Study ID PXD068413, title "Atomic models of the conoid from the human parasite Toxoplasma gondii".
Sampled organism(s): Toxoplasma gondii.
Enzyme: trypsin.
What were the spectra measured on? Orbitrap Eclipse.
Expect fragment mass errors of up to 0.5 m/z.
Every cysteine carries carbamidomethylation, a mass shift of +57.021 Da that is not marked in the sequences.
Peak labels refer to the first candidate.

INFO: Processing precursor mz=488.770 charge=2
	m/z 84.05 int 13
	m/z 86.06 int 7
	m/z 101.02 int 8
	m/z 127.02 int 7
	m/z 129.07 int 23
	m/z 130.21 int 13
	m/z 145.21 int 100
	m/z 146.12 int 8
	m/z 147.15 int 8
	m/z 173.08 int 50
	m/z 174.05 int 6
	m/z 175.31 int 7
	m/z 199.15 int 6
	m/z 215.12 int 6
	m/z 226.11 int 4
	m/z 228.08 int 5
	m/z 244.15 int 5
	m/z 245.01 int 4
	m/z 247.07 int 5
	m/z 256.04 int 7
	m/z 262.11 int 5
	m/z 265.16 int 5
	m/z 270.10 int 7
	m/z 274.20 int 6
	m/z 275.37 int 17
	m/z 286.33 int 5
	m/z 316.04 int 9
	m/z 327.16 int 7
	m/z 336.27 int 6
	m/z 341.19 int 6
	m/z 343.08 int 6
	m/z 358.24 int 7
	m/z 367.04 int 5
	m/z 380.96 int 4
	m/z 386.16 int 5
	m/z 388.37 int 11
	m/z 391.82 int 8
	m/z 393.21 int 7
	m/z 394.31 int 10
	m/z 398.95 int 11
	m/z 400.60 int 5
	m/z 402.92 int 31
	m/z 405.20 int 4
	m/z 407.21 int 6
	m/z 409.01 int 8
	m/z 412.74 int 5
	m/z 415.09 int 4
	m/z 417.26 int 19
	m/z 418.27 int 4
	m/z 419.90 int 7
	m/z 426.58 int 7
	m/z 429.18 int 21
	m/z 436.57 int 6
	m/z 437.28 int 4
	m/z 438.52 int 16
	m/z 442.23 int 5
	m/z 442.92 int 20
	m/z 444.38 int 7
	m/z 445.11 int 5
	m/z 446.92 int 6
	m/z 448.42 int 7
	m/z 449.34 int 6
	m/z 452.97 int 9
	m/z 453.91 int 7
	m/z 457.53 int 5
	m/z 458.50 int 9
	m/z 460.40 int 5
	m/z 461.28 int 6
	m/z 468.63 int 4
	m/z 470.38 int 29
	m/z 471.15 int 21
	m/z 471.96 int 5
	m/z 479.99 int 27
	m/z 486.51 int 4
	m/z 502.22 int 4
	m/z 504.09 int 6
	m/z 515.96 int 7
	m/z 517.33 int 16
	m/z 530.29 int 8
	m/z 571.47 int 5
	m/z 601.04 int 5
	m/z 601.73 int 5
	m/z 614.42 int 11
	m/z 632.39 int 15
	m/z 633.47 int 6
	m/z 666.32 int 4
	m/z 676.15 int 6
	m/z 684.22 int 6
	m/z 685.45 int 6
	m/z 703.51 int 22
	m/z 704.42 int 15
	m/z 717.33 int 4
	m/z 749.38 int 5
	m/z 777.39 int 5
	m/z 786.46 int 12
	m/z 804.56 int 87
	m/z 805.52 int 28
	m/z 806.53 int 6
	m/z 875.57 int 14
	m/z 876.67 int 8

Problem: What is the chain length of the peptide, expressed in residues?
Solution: Its length is 9 residues.

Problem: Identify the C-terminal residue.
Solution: Lysine (K)

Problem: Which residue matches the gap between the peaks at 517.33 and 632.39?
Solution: The gap amounts to 115.06; the matching residue is aspartate (D) at residue mass 115.03.

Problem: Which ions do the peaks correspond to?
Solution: a_2 at 145.21, y_1 at 147.15, b_2 at 173.08, b_3 at 274.20, y_2 at 275.37, y_3 at 388.37, y_7^2 at 402.92, y_8^2 at 438.52, b_5-H2O at 442.23, parent-H2O^2 at 479.99, y_4 at 517.33, y_5-H2O at 614.42, y_5 at 632.39, y_5 iso1 at 633.47, y_6 at 703.51, y_7-H2O at 786.46, y_7 at 804.56, y_7 iso1 at 805.52, y_8 at 875.57, y_8 iso1 at 876.67

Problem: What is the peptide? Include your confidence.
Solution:
- TATADEIKK: 99%

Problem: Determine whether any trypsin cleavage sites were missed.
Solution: Missed cleavage count: 1; located after K8.

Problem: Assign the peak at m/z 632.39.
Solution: The peak at m/z 632.39 is the ion y_5, which here means the last 5 residues (DEIKK), charge 1+.